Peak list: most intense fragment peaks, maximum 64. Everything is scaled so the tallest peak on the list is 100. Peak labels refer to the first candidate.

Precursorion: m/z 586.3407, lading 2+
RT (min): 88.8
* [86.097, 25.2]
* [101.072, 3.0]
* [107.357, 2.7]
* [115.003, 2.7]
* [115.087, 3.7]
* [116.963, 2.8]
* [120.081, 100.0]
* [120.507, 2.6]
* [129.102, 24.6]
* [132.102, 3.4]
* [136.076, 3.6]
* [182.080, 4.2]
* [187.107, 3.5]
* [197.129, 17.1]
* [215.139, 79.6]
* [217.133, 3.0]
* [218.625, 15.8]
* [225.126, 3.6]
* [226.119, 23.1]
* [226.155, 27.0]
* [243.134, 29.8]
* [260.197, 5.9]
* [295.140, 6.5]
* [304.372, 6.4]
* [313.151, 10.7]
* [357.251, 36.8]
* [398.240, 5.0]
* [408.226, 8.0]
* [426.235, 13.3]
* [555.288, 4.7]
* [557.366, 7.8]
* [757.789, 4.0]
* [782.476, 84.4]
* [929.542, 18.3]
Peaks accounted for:
immonium F: 120.081
y7+: 782.476
a2+: 215.139
y3+: 357.251
b2+: 243.134
internal PK: 226.155
immonium L/I: 86.097
internal PQ: 226.119
y8+: 929.542
internal PQSL: 426.235
internal PQS: 313.151
y5+: 557.366
internal PQS-H2O: 295.140
y2+: 260.197
b2-H2O+: 225.126
y1+: 132.102
immonium Q: 101.072
Leading candidate: EIFPQSLPKL (confidence 99%)
PTMs: none
Chemical formula: C56H90N12O15
Monoisotopic mass: 1170.6649 Da
Precursor error: +1.7 ppm
Intensity explained: 81%
Protein: Phosphatidylinositol 4,5-bisphosphate 3-kinase catalytic subunit beta isoform (PIK3CB, P42338)
Location: 567-576
Residues the ladder does not order: E1-I2, P4-Q5, S6-L7

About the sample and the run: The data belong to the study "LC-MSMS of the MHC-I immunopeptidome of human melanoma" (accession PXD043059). The sample is from Homo sapiens. Experimental condition: extract: MHC class I immunoprecipitated peptides. Protease treatment was omitted before the peptides were measured. The mass spectrometer was orbitrap.